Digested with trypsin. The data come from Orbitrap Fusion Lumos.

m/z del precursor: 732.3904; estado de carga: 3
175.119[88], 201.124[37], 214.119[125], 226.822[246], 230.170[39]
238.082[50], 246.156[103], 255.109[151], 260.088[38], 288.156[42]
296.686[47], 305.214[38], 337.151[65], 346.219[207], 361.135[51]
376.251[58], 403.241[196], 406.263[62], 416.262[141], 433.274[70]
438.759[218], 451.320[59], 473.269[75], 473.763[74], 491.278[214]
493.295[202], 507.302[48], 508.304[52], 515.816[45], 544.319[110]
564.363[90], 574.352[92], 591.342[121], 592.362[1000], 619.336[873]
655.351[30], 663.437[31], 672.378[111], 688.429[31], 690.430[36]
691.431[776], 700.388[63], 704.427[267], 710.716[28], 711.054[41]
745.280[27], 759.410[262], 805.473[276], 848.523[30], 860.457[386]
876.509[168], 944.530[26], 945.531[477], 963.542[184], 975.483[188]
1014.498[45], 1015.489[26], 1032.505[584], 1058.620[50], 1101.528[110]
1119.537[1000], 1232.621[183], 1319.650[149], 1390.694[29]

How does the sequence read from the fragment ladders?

The precursor at m/z 732.3904 with charge 3+ has a neutral mass of 2194.149 Da.

We read the y series from the C-terminus, starting from water plus a proton (19.018):
y1 175.119: +156.101 = R
y2 246.156: +71.037 = A
y4 416.262: +170.106 = perhaps A + V, or G + L/I (order unknown)
y5 544.319: +128.057 = Q
y6 672.378: +128.059 = Q
y7 759.410: +87.032 = S
y8 860.457: +101.047 = T
y9 975.483: +115.026 = D
y10 1032.505: +57.022 = G
y11 1119.537: +87.032 = S
y12 1232.621: +113.084 = L/I
y13 1319.650: +87.029 = S
y14 1390.694: +71.044 = A
What is left from the last y ion to MH+: 804.46 = residues not identified by this step

From the N-terminus, the b series, with one proton (1.007) as its origin:
b1 406.263: +405.256 = T with the terminal +304.21
b2 493.295: +87.032 = S
b3 592.362: +99.067 = V
b4 691.431: +99.069 = V
b5 805.473: +114.042 = N
b6 876.509: +71.036 = A
b7 963.542: +87.033 = S

From these steps alone: [+304.2071]-TSVVNASLSGDTSQQ[170.106 Da]AR. Each L may be isoleucine.

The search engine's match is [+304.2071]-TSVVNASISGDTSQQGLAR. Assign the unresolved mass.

The gap of 170.106 is GL, calculated 170.106.
Whole peptide: calculated 2194.151 Da, measured 2194.149.

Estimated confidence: 99%
What each peak is: 592.362 b(3)+ | 1119.537 y(11)+ | 691.431 b(4)+ | 1032.505 y(10)+ | 945.531 b(7)-H2O+ | 860.457 y(8)+ | 805.473 b(5)+ | 759.410 y(7)+ | 493.295 b(2)+ | 975.483 y(9)+ | 963.542 b(7)+ | 1232.621 y(12)+ | 876.509 b(6)+ | 1319.650 y(13)+ | 416.262 y(4)+ | 214.119 internal VN | 672.378 y(6)+ | 544.319 y(5)+ | 1101.528 y(11)-H2O+ | 246.156 y(2)+ | 574.352 b(3)-H2O+ | 564.363 a(3)+ | 175.119 y(1)+ | 406.263 b(1)+ | 361.135 internal SGDT | 1058.620 b(8)-H2O+ | 1014.498 y(10)-H2O+ | 288.156 internal SIS | 260.088 internal SGD | 305.214 cleaved tag | 201.124 internal SI | 663.437 a(4)+ | 655.351 y(6)-NH3+ | 1390.694 y(14)+